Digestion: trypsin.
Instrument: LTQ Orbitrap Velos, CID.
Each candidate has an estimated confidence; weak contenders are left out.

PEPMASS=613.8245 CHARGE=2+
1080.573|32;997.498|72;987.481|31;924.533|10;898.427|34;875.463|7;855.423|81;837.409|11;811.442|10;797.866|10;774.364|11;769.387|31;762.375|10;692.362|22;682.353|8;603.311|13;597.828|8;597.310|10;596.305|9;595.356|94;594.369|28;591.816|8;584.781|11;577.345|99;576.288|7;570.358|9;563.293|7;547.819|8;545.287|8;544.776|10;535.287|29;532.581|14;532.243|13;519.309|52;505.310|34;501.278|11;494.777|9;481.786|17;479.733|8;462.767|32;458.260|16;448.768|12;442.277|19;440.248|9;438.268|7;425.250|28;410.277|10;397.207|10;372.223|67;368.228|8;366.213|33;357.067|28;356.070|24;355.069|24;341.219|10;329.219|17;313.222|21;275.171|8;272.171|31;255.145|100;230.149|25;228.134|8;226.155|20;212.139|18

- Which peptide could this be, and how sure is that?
  TKVESFYPKQ [firm]

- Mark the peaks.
  212.139 -> b2-H2O; 230.149 -> b2; 275.171 -> y2; 329.219 -> b3; 372.223 -> y3; 440.248 -> b4-H2O; 458.260 -> b4; 535.287 -> y4; 545.287 -> b5; 682.353 -> y5; 692.362 -> b6; 769.387 -> y6; 837.409 -> b7-H2O; 855.423 -> b7; 898.427 -> y7; 997.498 -> y8; 1080.573 -> b9

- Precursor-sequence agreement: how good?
  The theoretical value, m/z 613.8244, yields a relative error of +0.1 ppm.

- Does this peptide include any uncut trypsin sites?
  Missed cleavage count: 2; located after K2 and K9.

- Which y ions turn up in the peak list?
  y2, y3, y4, y5, y6, y7 and y8.